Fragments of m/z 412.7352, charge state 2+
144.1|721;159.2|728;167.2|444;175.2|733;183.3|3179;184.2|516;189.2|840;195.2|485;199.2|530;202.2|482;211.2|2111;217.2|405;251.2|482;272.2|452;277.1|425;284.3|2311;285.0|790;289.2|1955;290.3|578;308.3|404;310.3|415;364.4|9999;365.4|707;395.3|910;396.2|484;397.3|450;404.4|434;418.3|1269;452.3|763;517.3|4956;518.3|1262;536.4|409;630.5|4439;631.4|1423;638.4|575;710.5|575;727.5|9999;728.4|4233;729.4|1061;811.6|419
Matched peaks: 175.2 y1 +R, 289.2 y2 +N, 418.3 y3 +E, 517.3 y4 +V, 630.5 y5 +L, 727.5 y6 +P, 364.4 y6^2+, 195.2 b2 +PP, 308.3 b3 +L, 536.4 b5 +VE, 272.2 y2-NH3, 710.5 y6-NH3, 167.2 a2, 631.4 y5 13C, 728.4 y6 13C
Best hit: PPLVENR
Match confidence: very strong
Calculated mass: 823.4552 Da
Matched intensity: 66%
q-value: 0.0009
Precursor neutral mass: 823.456 Da
Specificity: one end was not made by the enzyme
Order taken from the database: none

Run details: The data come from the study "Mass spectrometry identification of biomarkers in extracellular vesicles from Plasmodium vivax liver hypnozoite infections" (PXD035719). Experimental condition: material: plasma extracellular vesicles. Digestion was done with trypsin. Instrument: Orbitrap Fusion Lumos, HCD. Fragments were measured at unit resolution, so match them within 0.5 m/z.